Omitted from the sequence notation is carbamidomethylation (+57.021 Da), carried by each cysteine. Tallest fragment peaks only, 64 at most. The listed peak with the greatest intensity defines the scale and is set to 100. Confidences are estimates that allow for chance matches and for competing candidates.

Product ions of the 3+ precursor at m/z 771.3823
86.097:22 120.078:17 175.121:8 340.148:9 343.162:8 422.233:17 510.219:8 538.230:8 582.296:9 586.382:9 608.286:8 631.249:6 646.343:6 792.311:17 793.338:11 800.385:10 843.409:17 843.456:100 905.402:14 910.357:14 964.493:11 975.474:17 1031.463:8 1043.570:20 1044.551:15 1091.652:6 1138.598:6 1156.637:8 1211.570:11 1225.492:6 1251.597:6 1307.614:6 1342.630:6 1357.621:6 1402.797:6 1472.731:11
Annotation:
mz,ion
175.121,y1 +R
843.456,y7
422.233,y7^2
1043.570,y9 +SL
1156.637,y10 +L
1402.797,y12 +VF
538.230,b5
910.357,b8 +ENE
964.493,y17-NH3^2
1251.597,b11-H2O
343.162,int(NEV)
86.097,immonium L/I
120.078,immonium F
Shortlist:
- GM(ox)YGIENEVFLSLPCILNAR | strong
Precursor error: -3.9 ppm
Matched intensity: 53%
Cleavages seen: 6 of 19
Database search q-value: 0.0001
Protein match: L-lactate dehydrogenase B chain (LDHB, P07195)
Protein positions: 280-299
Protein's organism: Homo sapiens
Stretches of unproven order: G1-I5, E6-E8, V9-F10, S12-L13, P14-A19

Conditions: The sample was sourced from Homo sapiens. Experimental condition: strain: induced pluripotent stem cell line 606A1, passage 46; material: cell lysate. Peptides were produced with trypsin as the protease. The peptides were measured on TripleTOF 5600.